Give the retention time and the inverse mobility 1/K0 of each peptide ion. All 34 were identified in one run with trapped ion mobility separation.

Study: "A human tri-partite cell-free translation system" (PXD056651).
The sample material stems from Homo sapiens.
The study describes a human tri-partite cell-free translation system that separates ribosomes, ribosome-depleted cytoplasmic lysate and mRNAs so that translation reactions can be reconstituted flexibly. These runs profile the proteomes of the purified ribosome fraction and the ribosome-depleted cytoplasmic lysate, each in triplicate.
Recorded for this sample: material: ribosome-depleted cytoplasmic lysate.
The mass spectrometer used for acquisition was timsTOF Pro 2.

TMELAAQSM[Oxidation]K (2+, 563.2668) RT 25.4 min; 1/K0 = 0.877
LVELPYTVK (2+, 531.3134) RT 66.7 min; 1/K0 = 0.844
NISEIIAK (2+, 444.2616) RT 44.7 min; 1/K0 = 0.775
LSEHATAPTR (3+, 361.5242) RT 11.8 min; 1/K0 = 0.731
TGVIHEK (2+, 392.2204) RT 9.0 min; 1/K0 = 0.739
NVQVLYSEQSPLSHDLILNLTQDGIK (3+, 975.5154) RT 102.6 min; 1/K0 = 1.019
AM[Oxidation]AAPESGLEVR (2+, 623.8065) RT 35.1 min; 1/K0 = 0.898
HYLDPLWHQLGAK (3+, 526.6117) RT 69.2 min; 1/K0 = 0.828
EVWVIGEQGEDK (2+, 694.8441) RT 59.8 min; 1/K0 = 0.967
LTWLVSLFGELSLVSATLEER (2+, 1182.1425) RT 106.7 min; 1/K0 = 1.300
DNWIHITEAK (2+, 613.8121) RT 54.0 min; 1/K0 = 0.924
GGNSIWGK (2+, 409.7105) RT 28.3 min; 1/K0 = 0.732
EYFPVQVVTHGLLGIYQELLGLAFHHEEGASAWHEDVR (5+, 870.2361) RT 105.7 min; 1/K0 = 1.044
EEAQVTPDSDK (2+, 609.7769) RT 14.3 min; 1/K0 = 0.866
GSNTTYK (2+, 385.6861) RT 6.6 min; 1/K0 = 0.712
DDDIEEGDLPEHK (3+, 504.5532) RT 33.5 min; 1/K0 = 0.798
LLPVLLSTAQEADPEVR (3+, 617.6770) RT 91.9 min; 1/K0 = 0.884
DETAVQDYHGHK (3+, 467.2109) RT 11.2 min; 1/K0 = 0.715
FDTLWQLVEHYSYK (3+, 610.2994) RT 102.3 min; 1/K0 = 0.852
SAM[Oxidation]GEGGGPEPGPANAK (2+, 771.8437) RT 16.1 min; 1/K0 = 0.962
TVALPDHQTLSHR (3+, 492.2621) RT 29.3 min; 1/K0 = 0.772
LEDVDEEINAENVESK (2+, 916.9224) RT 52.8 min; 1/K0 = 1.079
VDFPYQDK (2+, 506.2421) RT 44.5 min; 1/K0 = 0.815
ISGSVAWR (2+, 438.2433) RT 36.6 min; 1/K0 = 0.755
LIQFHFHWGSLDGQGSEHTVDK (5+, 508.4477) RT 71.6 min; 1/K0 = 0.824
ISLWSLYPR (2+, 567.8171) RT 90.5 min; 1/K0 = 0.880
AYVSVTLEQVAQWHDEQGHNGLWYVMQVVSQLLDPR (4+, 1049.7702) RT 105.9 min; 1/K0 = 1.024
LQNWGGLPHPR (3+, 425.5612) RT 47.7 min; 1/K0 = 0.727
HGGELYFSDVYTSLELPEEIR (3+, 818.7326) RT 100.5 min; 1/K0 = 1.029
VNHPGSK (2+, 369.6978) RT 1.5 min; 1/K0 = 0.701
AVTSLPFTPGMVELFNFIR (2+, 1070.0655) RT 105.7 min; 1/K0 = 1.246
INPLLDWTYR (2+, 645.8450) RT 90.2 min; 1/K0 = 0.937
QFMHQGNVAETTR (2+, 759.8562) RT 22.9 min; 1/K0 = 0.989
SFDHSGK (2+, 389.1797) RT 6.6 min; 1/K0 = 0.726